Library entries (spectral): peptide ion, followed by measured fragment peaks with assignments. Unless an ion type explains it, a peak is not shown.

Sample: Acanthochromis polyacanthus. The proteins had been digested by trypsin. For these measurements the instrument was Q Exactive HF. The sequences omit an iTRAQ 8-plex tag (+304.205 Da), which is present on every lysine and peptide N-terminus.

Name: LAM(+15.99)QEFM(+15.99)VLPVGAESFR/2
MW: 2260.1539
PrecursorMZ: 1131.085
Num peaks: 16
175.119 245 y1
305.209 224 whole tag
390.299 201 a1
409.219 155 y3
418.294 999 b1
489.332 416 b2
572.372 134 b3-64
666.321 148 y6
829.473 142 b5-64
845.416 98 y8-17
862.439 654 y8
893.459 78 b5
975.520 198 y9
1074.598 103 y10
1157.630 106 y11-64
1158.641 140 y11-64 13C
How sure: 99%

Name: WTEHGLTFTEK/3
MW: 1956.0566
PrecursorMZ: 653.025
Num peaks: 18
102.055 55 E immonium
110.072 999 H immonium
195.088 84 int(HG)
267.108 43 int(EH)
305.209 180 whole tag
429.723 58 b4^2+
451.316 320 y1
458.235 139 b5^2+
491.291 114 b1
574.324 62 b2-18
580.360 89 y2
681.404 146 y3
703.366 53 b3-18
721.381 292 b3
828.468 110 y4
858.430 46 b4
915.454 52 b5
929.524 107 y5
How sure: 99%